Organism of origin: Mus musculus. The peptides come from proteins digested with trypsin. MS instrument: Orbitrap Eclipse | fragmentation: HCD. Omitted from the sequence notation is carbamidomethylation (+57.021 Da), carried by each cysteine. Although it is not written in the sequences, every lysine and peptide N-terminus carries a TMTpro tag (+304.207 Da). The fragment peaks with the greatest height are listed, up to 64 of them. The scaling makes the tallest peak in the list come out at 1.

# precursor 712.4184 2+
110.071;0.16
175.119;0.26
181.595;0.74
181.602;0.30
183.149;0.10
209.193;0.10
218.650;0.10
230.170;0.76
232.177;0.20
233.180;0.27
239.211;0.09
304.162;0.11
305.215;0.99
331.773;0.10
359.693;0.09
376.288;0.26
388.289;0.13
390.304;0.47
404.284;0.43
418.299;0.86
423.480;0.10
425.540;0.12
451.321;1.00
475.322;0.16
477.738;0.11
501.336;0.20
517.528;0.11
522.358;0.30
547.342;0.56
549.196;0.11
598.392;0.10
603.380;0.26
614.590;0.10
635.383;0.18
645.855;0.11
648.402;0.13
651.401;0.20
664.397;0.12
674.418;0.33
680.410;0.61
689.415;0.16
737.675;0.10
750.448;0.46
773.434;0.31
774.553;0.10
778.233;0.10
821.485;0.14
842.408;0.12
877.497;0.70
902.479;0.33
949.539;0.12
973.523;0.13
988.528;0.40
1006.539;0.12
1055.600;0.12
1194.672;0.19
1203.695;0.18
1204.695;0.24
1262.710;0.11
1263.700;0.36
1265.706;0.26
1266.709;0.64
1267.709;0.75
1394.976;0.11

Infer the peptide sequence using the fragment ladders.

Taking the precursor at m/z 712.4184 with its charge of 2+, we get a neutral mass of 1422.822 Da.

y ladder as read from the C-terminus, with water plus a proton (19.018) as the base:
y1 451.321: +432.303 = K(+304.21)
y2 522.358: +71.037 = A
y3 651.401: +129.043 = E
y5 877.497: +226.096 = a gap that fits E + P (order open)
y6 1006.539: +129.042 = maybe E
Last y -> MH+ (whole peptide): 417.29 = L/I with the terminal +304.21

b-ion ladder, read starting at the N-terminus, from a single proton (1.007):
b1 418.299: +417.292 = L/I with the terminal +304.21
b2 547.342: +129.043 = maybe E
b4 773.434: +226.092 = a gap that fits E + P (order open)
b5 902.479: +129.045 = E
b6 973.523: +71.044 = A
Between the last b ion and the whole peptide (MH+ - H2O): 432.30 = K(+304.21)

The steps fix L<gap 129.043><gap 226.092>EAK, where a mass stands for residues that they leave open. Leu and Ile weigh the same, so both are written L.

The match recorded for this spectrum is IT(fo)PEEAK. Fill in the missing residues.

129.043: T(fo), 129.043 by calculation
226.092: PE, 226.095 by calculation
Total: 1422.822 Da calculated, 1422.822 Da from the precursor.

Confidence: 90%
Annotated peaks: 451.321 is y1; 522.358 is y2; 651.401 is y3; 877.497 is y5; 1006.539 is y6; 418.299 is b1; 547.342 is b2; 773.434 is b4; 902.479 is b5; 973.523 is b6; 988.528 is y6-18; 390.304 is a1; 305.215 is intact tag